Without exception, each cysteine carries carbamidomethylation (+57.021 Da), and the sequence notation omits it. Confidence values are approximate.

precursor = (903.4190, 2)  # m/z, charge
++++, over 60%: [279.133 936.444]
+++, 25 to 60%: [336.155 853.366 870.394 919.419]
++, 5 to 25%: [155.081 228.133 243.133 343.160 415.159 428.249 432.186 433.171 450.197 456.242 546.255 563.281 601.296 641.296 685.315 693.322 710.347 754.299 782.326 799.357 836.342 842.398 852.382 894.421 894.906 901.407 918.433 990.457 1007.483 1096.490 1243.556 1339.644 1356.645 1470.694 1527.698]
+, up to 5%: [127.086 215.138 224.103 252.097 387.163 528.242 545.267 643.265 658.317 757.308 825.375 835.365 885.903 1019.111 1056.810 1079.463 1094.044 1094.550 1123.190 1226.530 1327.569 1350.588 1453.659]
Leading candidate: VQDINDNAPEFLNGPY [high]
Precursor mass error: -1.9 ppm
Protein match: Cadherin-8 (CDH8, P55286)
Residues: 157-172
Organism: Homo sapiens
Neutral mass: 1804.823 Da
Fragment matches: 279.133 is y2, 336.155 is y3, 450.197 is y4, 563.281 is y5, 710.347 is y6, 936.444 is y8, 1007.483 is y9, 1350.588 is y12, 228.133 is b2, 343.160 is b3, 456.242 is b4, 685.315 is b6, 799.357 is b7, 870.394 is b8, 1096.490 is b10, 1243.556 is b11, 1356.645 is b12, 1470.694 is b13, 1527.698 is b14, 432.186 is y4-H2O, 433.171 is y4-NH3, 546.255 is y5-NH3, 693.322 is y6-NH3, 918.433 is y8-H2O, 919.419 is y8-NH3, 990.457 is y9-NH3, 782.326 is b7-NH3, 852.382 is b8-H2O, 853.366 is b8-NH3, 1079.463 is b10-NH3, 1226.530 is b11-NH3, 1453.659 is b13-NH3, 428.249 is a4, 842.398 is a8, 894.421 is parent-H2O^2, 894.906 is parent-NH3^2, 127.086 is internal GP-CO, 155.081 is internal GP, 415.159 is internal NDNA, 601.296 is internal PEFLN, 658.317 is internal PEFLNG

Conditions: The origin of the sample is Homo sapiens. Fragmentation = HCD.